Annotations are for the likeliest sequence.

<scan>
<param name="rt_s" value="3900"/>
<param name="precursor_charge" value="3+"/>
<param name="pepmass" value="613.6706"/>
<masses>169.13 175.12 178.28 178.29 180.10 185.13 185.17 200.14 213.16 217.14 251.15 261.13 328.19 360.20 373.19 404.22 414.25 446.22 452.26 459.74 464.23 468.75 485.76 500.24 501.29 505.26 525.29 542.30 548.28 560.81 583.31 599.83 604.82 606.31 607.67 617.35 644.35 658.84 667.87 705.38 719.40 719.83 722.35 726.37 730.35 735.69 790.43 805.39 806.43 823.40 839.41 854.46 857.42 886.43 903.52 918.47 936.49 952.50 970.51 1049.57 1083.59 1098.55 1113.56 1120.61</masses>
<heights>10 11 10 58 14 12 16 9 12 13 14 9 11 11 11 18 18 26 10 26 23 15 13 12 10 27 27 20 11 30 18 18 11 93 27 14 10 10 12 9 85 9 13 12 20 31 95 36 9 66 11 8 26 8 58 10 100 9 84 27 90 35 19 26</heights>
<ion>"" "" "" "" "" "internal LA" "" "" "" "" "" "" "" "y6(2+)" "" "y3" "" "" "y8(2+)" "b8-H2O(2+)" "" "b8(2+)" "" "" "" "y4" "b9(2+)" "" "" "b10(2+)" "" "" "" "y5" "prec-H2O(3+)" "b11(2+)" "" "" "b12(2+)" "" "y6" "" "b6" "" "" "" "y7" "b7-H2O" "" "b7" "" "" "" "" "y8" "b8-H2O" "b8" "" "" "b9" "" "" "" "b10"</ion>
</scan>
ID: KYFPDATILALTTNE[Methyl]K - 0.85; else another sequence or form - 0.15
Modifications: methylation on E15
Elemental formula: C85H135N19O26
Theoretical neutral mass: 1837.9826 Da
Backbone bonds with an ion: 8 of 15
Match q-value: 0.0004
Species: Escherichia coli
Stretches of unproven order: K1-A6, N14-K16

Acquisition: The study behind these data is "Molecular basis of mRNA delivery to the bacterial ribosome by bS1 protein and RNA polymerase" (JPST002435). The sample was obtained from Escherichia coli. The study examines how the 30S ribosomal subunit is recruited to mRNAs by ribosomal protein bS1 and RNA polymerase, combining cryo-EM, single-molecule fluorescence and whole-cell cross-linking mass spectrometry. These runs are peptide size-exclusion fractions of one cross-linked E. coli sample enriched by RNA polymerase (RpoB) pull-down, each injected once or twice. Sample details: fraction: peptide SEC fraction 8. Digestion: trypsin. The measurements used Orbitrap Fusion Lumos as the mass spectrometer and HCD for fragmentation.